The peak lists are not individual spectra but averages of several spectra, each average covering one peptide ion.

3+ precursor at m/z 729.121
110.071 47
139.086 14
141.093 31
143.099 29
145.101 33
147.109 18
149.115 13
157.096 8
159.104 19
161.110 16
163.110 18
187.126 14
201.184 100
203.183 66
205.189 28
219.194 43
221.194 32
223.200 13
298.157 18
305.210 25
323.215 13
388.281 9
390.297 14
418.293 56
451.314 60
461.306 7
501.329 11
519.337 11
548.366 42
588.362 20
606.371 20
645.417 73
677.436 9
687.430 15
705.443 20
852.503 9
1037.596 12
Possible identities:
1. [+304.2054]-LTSVFGGAAK[+304.2054]PPK[+304.2054] (0.99)
Molecular formula: C80[13C]21H169N24[15N]3O25
Calculated monoisotopic mass: 2184.3399 Da
Bond coverage: 8 of 12
Organism: Arabidopsis thaliana
Order taken from the database: G6-K10
Peak annotations: 451.314 -> y1, 548.366 -> y2, 645.417 -> y3, 323.215 -> y3++, 418.293 -> b1, 519.337 -> b2, 606.371 -> b3, 705.443 -> b4, 852.503 -> b5, 501.329 -> b2-H2O, 588.362 -> b3-H2O, 687.430 -> b4-H2O, 390.297 -> a1, 677.436 -> a4, 305.210 -> whole tag

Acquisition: The sample was taken from Arabidopsis thaliana. Note that fragmentation was by HCD.